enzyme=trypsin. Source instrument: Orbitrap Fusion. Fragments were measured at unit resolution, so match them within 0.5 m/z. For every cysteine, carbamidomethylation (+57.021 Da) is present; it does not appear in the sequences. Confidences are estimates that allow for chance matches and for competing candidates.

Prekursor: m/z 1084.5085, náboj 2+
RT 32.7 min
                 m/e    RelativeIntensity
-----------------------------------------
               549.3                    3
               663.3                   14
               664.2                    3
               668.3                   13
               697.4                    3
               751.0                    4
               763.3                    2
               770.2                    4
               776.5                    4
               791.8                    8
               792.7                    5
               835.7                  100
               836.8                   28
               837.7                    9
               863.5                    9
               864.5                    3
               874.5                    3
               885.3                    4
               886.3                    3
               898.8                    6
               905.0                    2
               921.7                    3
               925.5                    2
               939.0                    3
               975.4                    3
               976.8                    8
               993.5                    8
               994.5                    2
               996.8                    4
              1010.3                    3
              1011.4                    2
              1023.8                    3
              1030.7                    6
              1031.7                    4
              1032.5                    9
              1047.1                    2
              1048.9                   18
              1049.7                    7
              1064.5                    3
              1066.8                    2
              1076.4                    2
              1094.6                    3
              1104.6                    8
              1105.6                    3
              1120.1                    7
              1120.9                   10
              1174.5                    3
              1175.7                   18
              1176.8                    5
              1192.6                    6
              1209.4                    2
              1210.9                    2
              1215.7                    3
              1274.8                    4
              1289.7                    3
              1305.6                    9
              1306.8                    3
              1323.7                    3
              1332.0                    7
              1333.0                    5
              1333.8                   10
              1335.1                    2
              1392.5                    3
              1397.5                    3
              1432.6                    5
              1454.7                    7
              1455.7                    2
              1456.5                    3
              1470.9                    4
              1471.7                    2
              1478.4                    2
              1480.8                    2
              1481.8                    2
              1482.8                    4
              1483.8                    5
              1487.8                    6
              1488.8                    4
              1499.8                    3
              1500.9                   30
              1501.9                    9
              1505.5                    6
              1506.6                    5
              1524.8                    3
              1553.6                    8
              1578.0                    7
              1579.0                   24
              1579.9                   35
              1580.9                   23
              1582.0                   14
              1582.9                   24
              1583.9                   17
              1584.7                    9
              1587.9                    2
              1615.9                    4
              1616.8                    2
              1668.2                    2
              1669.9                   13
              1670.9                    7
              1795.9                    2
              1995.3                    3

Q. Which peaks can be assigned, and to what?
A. 549.3 [y4], 663.3 [y5], 664.2 [y5 iso1], 668.3 [b6], 751.0 [y13^2], 776.5 [y6], 863.5 [y7], 864.5 [y7 iso1], 925.5 [y16^2], 975.4 [b9-H2O], 976.8 [y8], 993.5 [b9], 994.5 [b9 iso1], 1064.5 [b10], 1104.6 [y9], 1105.6 [y9 iso1], 1175.7 [y10], 1176.8 [y10 iso1], 1192.6 [b11], 1274.8 [y11], 1305.6 [b12], 1306.8 [b12 iso1], 1482.8 [y13-H2O], 1483.8 [y13-NH3], 1487.8 [b14-H2O], 1500.9 [y13], 1501.9 [y13 iso1], 1615.9 [y14], 1616.8 [y14 iso1]

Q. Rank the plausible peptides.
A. SACSFDPEVAQLSINTICR (high, 99%)

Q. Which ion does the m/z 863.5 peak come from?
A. The peak at m/z 863.5 is y7: the last 7 residues (SINTICR), charge 1+.